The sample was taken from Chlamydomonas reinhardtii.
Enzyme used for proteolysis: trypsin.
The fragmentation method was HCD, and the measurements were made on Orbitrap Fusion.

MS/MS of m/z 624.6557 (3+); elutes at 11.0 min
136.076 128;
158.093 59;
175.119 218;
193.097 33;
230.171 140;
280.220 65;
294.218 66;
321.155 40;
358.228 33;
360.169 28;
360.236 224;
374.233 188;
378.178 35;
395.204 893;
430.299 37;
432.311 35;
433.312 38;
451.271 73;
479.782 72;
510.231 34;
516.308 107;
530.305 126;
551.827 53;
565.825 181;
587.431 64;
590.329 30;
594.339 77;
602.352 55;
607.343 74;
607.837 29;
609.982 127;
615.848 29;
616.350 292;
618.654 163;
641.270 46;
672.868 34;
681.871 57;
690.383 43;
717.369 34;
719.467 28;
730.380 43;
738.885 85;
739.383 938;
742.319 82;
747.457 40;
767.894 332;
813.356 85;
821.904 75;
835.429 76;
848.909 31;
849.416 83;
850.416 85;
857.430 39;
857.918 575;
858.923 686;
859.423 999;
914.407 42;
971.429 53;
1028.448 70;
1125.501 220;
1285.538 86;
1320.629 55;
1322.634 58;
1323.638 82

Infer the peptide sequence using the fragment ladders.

Given a precursor m/z of 624.6557 and a charge of 3+, the neutral mass equals 1870.945 Da.

Start at 19.018 (water plus a proton) and follow the y series from the C-terminus:
y1 175.119: +156.101 = R
y3 395.204: +220.085 = a gap that fits G + Y (order open)
y4 510.231: +115.027 = D
y5 641.270: +131.039 = M
y6 742.319: +101.049 = T
y7 813.356: +71.037 = A
y8 914.407: +101.051 = T
y9 971.429: +57.022 = G
y10 1028.448: +57.019 = G
y11 1125.501: +97.053 = P
y12 1285.538: +160.037 = C(+57.02)
From the last y ion up to MH+: 586.41 = K(+229.16) with the terminal +229.16

b ladder as read from the N-terminus, with a proton (1.007) as the base:
b1 587.431: +586.424 = K(+229.16) with the terminal +229.16
b2 747.457: +160.026 = C(+57.02)

Combined: [+229.1629]-K[+229.1629]C[+57.0215]PGGTATMD(220.085 Da)R. These steps give only the mass of each gap.

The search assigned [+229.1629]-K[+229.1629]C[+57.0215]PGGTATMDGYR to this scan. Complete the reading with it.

GY weighs 220.085, for the gap of 220.085.
The peptide's calculated mass is 1870.944 Da.

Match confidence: confident
Explained peaks: 175.12 is y1 | 395.20 is y3 | 510.23 is y4 | 641.27 is y5 | 742.32 is y6 | 813.36 is y7 | 914.41 is y8 | 971.43 is y9 | 1028.45 is y10 | 1125.50 is y11 | 1285.54 is y12 | 587.43 is b1 | 294.22 is b1++ | 747.46 is b2 | 374.23 is b2++ | 451.27 is b4++ | 479.78 is b5++ | 530.31 is b6++ | 565.83 is b7++ | 616.35 is b8++ | 681.87 is b9++ | 739.38 is b10++ | 767.89 is b11++ | 849.42 is b12++ | 158.09 is y1-NH3 | 321.16 is y2-NH3 | 378.18 is y3-NH3 | 607.34 is b8-H2O++ | 607.84 is b8-NH3++ | 672.87 is b9-H2O++ | 730.38 is b10-H2O++ | 719.47 is a2 | 618.65 is precursor-H2O+++ | 136.08 is immonium Y | 230.17 is intact tag